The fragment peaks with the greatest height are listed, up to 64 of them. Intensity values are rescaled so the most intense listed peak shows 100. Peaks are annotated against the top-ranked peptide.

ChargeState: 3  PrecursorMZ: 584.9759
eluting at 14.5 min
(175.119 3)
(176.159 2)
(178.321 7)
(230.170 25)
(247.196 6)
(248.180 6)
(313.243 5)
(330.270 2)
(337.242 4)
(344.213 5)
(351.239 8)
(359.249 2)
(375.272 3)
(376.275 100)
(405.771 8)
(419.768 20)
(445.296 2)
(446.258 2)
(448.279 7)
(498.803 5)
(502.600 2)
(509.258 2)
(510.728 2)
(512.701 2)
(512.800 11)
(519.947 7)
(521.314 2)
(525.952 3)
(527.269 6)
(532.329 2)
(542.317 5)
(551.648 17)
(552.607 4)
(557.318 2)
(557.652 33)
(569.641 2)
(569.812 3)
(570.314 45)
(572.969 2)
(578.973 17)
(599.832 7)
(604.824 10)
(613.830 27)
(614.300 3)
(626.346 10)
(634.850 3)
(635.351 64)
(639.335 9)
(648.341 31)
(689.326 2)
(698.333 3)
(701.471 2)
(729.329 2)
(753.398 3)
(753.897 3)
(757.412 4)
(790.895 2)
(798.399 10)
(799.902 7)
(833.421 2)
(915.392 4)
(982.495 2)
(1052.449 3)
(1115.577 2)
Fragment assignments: 376.275 is y1, 527.269 is y2, 614.300 is y3, 729.329 is y4, 915.392 is y6, 1052.449 is y7, 344.213 is b1, 701.471 is b2, 351.239 is b2 2+, 419.768 is b3 2+, 448.279 is b4 2+, 512.800 is b5 2+, 570.314 is b6 2+, 613.830 is b7 2+, 689.326 is b8 2+, 359.249 is y1-NH3, 509.258 is y2-H2O, 604.824 is b7-H2O 2+, 578.973 is precursor-H2O 3+, 230.170 is tag ion
Suggested sequence: [TMT6plex]-NK[TMT6plex]HGEDSC[Trioxidation]K[TMT6plex], 0.90
Elemental formula: C63[13C]12H124N17[15N]3O25S
Precursor error: -1.3 ppm
Intensity explained: 50%
Bond coverage: 8 of 8
Source protein: Titin (Ttn, A2ASS6)
Position in protein: 33557-33565
Protein's organism: Mus musculus
Precursor neutral mass: 1751.906 Da
Residues whose order the peaks leave open: none

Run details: The origin of the sample is Mus musculus. The protease used was trypsin. The instrument in this experiment was Orbitrap Fusion Lumos.